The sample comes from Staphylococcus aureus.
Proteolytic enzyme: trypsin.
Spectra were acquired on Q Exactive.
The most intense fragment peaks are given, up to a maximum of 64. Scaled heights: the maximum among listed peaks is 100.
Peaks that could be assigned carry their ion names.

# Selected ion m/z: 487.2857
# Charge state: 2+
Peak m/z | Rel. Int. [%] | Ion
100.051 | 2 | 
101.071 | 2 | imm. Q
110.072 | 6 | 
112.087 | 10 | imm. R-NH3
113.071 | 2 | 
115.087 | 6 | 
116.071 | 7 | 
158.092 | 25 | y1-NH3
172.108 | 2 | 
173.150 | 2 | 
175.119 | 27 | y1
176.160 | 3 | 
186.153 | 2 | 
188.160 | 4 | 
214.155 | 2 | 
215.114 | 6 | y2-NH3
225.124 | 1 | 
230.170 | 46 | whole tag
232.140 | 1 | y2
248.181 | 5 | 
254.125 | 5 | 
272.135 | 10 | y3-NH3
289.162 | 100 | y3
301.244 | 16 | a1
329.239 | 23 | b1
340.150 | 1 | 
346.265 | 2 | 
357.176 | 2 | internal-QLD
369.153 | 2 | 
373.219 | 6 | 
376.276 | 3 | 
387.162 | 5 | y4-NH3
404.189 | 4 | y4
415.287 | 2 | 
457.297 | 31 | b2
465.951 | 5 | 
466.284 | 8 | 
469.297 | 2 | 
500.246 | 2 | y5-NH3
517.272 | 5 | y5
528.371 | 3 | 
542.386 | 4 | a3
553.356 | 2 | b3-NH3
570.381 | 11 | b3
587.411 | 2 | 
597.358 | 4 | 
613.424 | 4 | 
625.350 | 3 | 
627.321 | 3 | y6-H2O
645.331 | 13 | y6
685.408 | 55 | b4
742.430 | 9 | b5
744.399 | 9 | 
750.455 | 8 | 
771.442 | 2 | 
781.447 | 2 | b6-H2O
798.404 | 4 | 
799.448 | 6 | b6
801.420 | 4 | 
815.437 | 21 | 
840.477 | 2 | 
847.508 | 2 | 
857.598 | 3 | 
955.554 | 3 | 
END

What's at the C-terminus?
R (arginine).

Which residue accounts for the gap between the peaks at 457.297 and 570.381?
Gap: 113.084 | Match: leucine or isoleucine (L/I) | Residue mass: 113.084

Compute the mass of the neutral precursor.
It comes to 972.557 Da, via (m/z − 1.00728) × 2.

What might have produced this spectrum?
(+229.16)-VQLDGGR
ID confidence: firm

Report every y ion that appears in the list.
y1, y2, y3, y4, y5 and y6.

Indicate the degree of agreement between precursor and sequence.
The computed m/z is 487.2850; the error is therefore +1.3 ppm.